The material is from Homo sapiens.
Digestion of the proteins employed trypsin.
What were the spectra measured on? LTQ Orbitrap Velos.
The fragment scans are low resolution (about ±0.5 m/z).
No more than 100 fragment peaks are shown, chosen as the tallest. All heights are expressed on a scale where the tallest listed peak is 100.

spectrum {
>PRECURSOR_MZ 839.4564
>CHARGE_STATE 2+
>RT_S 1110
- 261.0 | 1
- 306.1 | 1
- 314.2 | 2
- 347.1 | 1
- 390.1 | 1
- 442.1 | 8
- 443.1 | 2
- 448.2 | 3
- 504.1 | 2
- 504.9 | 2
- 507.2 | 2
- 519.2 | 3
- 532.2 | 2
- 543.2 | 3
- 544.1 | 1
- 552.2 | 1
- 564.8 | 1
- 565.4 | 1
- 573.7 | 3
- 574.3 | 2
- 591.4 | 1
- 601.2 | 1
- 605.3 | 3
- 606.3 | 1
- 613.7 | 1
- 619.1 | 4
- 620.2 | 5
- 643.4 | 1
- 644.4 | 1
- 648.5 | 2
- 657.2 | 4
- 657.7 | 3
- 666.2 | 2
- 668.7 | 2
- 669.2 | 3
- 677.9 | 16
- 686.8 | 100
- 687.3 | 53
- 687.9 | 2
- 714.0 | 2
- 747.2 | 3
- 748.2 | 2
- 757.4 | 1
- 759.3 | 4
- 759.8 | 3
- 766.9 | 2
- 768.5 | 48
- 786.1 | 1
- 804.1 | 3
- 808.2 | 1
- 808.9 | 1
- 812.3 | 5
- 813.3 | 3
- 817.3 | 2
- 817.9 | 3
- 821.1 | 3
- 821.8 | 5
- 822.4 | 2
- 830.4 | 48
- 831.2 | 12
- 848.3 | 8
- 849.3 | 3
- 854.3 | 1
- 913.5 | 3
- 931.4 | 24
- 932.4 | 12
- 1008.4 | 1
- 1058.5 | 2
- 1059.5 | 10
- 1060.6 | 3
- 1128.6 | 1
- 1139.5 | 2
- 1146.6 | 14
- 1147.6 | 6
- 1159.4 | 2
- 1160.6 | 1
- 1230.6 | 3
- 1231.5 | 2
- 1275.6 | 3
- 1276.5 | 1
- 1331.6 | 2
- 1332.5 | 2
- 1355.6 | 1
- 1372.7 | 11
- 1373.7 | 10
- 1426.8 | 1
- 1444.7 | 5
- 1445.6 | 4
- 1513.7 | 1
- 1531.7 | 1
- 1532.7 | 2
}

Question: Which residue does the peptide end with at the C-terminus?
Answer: K, lysine.

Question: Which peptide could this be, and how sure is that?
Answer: AAYPESKTPLTATLSK [firm]

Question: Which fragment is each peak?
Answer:
448.2 → y4
519.2 → y5
573.7 → y11++
619.1 → b6
620.2 → y6
666.2 → b13++
677.9 → y13-H2O++
686.8 → y13++
747.2 → b7
748.2 → b7 M+1
759.3 → y14-H2O++
768.5 → y14++
812.3 → y8-H2O
848.3 → b8
849.3 → b8 M+1
913.5 → y9-H2O
931.4 → y9
932.4 → y9 M+1
1058.5 → b10
1059.5 → y10
1060.6 → y10 M+1
1146.6 → y11
1147.6 → y11 M+1
1230.6 → b12
1231.5 → b12 M+1
1275.6 → y12
1276.5 → y12 M+1
1372.7 → y13
1373.7 → y13 M+1
1444.7 → b14
1445.6 → b14 M+1

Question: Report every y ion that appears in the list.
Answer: y4, y5, y6, y9, y10, y11, y12, y13 and y14.

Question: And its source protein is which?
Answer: Immunoglobulin heavy constant alpha 1 (IGHA1, P01876), residues 206 to 221.

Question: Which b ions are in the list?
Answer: b6, b7, b8, b10, b12, b13 and b14.

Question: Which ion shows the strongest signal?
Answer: m/z: 686.8 | Ion: y13++ | Description: the last 13 residues (PESKTPLTATLSK), charge 2+